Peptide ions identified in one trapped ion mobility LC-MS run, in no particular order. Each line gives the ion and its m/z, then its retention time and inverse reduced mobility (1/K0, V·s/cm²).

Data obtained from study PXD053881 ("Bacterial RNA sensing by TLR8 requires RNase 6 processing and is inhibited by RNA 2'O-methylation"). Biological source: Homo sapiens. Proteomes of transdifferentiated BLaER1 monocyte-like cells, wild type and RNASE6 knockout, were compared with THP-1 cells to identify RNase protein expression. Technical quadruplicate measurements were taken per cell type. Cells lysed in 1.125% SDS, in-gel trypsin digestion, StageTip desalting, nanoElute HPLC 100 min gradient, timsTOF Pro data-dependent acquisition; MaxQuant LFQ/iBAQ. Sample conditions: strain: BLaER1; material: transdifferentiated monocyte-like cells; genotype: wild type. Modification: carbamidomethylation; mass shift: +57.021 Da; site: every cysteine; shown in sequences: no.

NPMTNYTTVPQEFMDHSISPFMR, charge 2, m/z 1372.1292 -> 1/K0 1.357, RT 84.5 min
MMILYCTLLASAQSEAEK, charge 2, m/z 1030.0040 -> 1/K0 1.196, RT 85.8 min
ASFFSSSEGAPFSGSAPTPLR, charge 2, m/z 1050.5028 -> 1/K0 1.156, RT 74.1 min
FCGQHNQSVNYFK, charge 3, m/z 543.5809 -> 1/K0 0.848, RT 22.7 min
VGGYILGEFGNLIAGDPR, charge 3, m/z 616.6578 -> 1/K0 0.864, RT 87.8 min
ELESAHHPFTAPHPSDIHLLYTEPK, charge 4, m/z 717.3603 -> 1/K0 0.974, RT 54.2 min
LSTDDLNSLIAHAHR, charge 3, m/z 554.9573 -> 1/K0 0.799, RT 60.0 min
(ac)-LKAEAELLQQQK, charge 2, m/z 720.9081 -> 1/K0 1.025, RT 44.1 min
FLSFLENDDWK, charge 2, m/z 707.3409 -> 1/K0 0.978, RT 80.6 min
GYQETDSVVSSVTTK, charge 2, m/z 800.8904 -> 1/K0 1.020, RT 37.2 min
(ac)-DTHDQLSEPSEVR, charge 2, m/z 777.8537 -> 1/K0 0.985, RT 22.4 min
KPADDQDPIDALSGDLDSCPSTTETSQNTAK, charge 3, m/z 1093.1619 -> 1/K0 1.020, RT 65.1 min
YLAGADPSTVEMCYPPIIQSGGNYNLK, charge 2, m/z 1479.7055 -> 1/K0 1.409, RT 80.3 min
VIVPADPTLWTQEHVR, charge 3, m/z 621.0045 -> 1/K0 0.901, RT 65.7 min
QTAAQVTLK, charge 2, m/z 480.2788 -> 1/K0 0.840, RT 13.0 min
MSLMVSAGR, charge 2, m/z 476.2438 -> 1/K0 0.805, RT 31.6 min
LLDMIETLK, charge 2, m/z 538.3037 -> 1/K0 0.875, RT 70.2 min
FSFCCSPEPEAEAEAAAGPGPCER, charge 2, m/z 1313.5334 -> 1/K0 1.271, RT 63.2 min
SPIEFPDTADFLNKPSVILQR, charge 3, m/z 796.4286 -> 1/K0 0.934, RT 83.6 min
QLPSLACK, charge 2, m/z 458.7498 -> 1/K0 0.790, RT 25.5 min
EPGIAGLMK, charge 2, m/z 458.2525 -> 1/K0 0.801, RT 44.6 min
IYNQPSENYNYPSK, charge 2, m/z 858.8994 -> 1/K0 1.047, RT 28.4 min
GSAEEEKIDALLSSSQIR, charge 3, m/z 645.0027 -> 1/K0 0.909, RT 67.8 min
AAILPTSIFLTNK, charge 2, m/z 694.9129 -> 1/K0 0.988, RT 79.4 min
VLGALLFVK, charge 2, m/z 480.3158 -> 1/K0 0.812, RT 73.8 min
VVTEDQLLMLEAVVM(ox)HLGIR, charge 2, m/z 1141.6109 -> 1/K0 1.363, RT 93.7 min
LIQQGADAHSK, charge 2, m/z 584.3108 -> 1/K0 0.939, RT 4.4 min
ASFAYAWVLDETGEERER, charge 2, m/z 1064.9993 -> 1/K0 1.286, RT 74.0 min
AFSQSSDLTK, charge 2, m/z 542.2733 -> 1/K0 0.860, RT 15.3 min
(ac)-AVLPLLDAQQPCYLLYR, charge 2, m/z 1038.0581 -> 1/K0 1.193, RT 90.6 min
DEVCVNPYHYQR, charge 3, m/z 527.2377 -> 1/K0 0.797, RT 30.7 min
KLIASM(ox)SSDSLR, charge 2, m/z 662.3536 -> 1/K0 0.979, RT 29.0 min
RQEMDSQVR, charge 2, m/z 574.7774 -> 1/K0 0.884, RT 5.8 min
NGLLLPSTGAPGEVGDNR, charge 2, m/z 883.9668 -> 1/K0 1.086, RT 57.7 min
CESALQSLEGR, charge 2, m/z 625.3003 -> 1/K0 0.929, RT 36.1 min
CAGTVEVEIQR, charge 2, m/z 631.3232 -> 1/K0 0.918, RT 28.1 min
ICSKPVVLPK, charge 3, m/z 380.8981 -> 1/K0 0.718, RT 19.6 min
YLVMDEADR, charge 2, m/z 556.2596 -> 1/K0 0.867, RT 32.8 min
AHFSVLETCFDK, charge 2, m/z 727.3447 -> 1/K0 0.987, RT 50.9 min
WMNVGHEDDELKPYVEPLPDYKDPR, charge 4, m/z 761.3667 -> 1/K0 0.968, RT 65.9 min
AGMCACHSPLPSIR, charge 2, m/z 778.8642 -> 1/K0 1.013, RT 34.3 min
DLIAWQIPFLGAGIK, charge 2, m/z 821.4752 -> 1/K0 1.053, RT 93.9 min
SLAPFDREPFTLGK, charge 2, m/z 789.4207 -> 1/K0 1.026, RT 66.6 min
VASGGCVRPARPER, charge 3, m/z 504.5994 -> 1/K0 0.819, RT 6.5 min
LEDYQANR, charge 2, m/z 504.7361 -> 1/K0 0.828, RT 8.9 min
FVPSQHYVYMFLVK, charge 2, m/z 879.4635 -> 1/K0 1.141, RT 74.6 min
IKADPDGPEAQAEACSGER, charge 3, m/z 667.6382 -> 1/K0 0.854, RT 19.7 min
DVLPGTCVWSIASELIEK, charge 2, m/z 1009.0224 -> 1/K0 1.184, RT 94.6 min
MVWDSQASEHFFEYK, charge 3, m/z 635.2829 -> 1/K0 0.884, RT 69.1 min